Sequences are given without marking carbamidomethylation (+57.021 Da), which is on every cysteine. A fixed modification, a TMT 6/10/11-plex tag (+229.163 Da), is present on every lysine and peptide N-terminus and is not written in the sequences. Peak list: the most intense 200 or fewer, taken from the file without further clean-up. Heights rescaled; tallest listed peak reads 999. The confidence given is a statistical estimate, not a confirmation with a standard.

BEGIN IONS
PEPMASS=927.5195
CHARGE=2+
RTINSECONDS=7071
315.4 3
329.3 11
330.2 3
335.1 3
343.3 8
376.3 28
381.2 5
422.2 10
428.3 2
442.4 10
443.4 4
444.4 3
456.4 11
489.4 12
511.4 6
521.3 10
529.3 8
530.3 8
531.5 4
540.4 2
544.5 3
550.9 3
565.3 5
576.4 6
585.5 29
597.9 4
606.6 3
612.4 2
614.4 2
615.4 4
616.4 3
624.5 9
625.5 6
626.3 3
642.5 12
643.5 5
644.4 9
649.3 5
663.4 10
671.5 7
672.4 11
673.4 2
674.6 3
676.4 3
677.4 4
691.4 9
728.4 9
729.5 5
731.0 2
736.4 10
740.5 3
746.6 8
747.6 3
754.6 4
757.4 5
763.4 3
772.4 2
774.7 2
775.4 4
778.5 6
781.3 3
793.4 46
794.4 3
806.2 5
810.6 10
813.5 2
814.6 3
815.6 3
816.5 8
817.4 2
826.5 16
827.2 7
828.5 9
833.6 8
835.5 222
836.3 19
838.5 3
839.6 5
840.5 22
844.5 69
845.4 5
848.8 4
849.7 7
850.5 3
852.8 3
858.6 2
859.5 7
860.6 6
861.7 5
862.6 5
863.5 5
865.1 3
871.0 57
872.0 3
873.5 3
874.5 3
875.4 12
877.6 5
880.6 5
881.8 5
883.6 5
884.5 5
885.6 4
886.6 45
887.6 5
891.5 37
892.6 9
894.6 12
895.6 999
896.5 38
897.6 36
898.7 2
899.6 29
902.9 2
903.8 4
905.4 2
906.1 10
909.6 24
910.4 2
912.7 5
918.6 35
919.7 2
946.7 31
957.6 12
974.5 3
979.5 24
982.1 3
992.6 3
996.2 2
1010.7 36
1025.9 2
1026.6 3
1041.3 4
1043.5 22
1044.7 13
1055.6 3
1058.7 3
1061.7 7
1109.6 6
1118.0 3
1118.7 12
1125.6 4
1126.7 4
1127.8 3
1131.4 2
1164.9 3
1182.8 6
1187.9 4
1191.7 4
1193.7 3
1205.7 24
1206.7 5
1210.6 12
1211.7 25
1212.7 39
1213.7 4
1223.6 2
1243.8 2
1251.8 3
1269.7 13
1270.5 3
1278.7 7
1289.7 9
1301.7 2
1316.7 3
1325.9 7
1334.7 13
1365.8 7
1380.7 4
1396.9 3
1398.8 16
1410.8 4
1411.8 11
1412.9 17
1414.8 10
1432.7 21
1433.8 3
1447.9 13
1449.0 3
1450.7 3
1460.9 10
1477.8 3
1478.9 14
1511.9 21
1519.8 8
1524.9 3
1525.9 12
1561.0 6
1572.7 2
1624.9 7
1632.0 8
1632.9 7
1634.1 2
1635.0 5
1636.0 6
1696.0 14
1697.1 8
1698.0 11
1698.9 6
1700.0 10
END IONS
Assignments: 376.3 y_1, 1010.7 y_7, 1511.9 y_12, 585.5 b_3, 844.5 b_6, 793.4 y_5-NH3, 918.6 precursor-H2O^2, 794.4 y_5-NH3 iso1, 845.4 b_6 iso1
Best candidate: LLESGDLSM(ox)SSIK
Confidence: good, 90%
Next best: none in contention
Modified residues: oxidation on M9 | Formula: C74[13C]8H142N16[15N]2O27S | Theoretical neutral mass: 1853.0222 Da | Error: +1.2 ppm | Cleavages seen: 4 of 12 | Protein: AP-3 complex subunit delta-1 (AP3D1, O14617) | Location: 1061-1073 | Observed mass: 1853.024 Da | Stretches of unproven order: L2-E3, S4-D6, L7-I12

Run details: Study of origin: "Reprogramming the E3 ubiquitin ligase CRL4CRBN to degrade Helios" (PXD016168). Sample origin: Homo sapiens. Experimental condition: run type: fraction series; strain: Jurkat; material: cells; health: T-cell acute lymphoblastic leukemia cell line; time: 4 hours; tmt channels: vehicle (DMSO) x3, ALV1 1 µM, ALV2 1 µM; fraction: 17. Proteolysis was carried out with trypsin. Fragmentation by CID; spectra measured on Orbitrap Fusion Lumos. Fragment m/z values are accurate only to about 0.5.